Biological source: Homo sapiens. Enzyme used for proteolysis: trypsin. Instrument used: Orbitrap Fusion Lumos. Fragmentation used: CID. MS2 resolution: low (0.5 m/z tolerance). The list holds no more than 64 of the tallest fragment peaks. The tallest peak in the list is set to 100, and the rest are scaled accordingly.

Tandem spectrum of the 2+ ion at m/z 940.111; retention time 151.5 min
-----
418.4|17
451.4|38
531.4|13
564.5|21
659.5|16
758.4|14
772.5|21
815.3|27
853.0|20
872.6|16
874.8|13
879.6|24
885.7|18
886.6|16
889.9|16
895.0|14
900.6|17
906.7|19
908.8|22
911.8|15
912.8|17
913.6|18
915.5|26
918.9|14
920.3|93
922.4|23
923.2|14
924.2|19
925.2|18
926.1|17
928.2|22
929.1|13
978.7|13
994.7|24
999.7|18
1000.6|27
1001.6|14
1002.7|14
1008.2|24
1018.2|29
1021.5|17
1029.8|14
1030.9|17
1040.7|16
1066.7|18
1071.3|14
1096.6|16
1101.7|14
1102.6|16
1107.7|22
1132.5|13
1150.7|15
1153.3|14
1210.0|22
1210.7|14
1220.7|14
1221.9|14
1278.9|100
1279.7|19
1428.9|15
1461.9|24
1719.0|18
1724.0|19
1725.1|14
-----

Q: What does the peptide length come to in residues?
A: The peptide is 11 residues long.

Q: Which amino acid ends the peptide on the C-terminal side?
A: K, that is, lysine.

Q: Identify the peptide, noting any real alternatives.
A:
#1 (tmtpro)-LLQIIDTTLLK(tmtpro): very strong, 99%

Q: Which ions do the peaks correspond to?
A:
b1	418.4
y1	451.4
b2	531.4
y2	564.5
b3	659.5
b4	772.5
y5	879.6
b5	885.7
y6	994.7
b6	1000.6
b6 M+1	1001.6
b7	1101.7
y7	1107.7
y8	1220.7
y8 M+1	1221.9
b10	1428.9
y10	1461.9

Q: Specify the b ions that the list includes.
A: b1, b2, b3, b4, b5, b6, b7 and b10.

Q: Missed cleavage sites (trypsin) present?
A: Missed sites: 0.